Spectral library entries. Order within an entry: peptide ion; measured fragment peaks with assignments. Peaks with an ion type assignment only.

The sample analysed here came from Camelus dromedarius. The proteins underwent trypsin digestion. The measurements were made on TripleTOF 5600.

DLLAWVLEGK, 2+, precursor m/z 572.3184
* [201.1220,289] a2
* [229.1150,394] b2
* [315.1652,50] y3-H2O
* [333.1669,123] y3
* [342.1994,306] b3
* [413.2286,168] b4
* [446.2440,127] y4
* [458.2642,107] y8 2+
* [470.2723,77] int. LAWV
* [545.3245,322] y5
* [599.2982,107] b5
* [698.3661,92] b6
* [731.3887,608] y6
* [802.4325,1000] y7
* [811.4544,92] b7
* [915.5187,529] y8
* [940.4839,61] b8
Certainty: 99%